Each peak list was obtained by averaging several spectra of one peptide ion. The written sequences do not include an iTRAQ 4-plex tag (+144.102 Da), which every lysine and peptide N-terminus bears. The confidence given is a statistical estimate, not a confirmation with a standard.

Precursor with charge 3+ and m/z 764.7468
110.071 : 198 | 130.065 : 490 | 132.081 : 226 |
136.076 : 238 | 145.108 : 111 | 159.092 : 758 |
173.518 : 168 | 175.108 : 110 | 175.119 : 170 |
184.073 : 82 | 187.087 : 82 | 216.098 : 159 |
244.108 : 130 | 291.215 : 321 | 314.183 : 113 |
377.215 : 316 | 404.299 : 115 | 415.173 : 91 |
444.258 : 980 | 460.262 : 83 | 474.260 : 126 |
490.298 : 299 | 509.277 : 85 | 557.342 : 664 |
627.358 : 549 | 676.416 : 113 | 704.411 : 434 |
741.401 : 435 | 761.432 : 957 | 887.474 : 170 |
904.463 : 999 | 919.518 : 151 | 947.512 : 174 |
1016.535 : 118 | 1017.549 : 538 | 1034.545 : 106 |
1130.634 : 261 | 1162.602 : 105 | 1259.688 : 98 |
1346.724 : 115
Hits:
* LADLFGWSQLIYNHITTR (99%)
Explained intensity: 81%
Bond coverage: 14 of 17
Labelled peaks: Imm-H at 110.071, Imm-Y at 136.076, tag ion at 145.108, Imm-W at 159.092, y(1) at 175.119, int SQ at 216.098, int GW at 244.108, y(5)^2+ at 314.183, y(3) at 377.215, int YNH at 415.173, b(3) at 444.258, y(4) at 490.298, y(8)^2+ at 509.277, b(4) at 557.342, y(5) at 627.358, a(5) at 676.416, b(5) at 704.411, y(6) at 741.401, b(6) at 761.432, y(7) at 904.463, a(7) at 919.518, b(7) at 947.512, b(8)-H2O at 1016.535, y(8) at 1017.549, b(8) at 1034.545, y(9) at 1130.634, b(9) at 1162.602

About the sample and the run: The sample under study is from Plasmodium falciparum. Fragmentation used: HCD.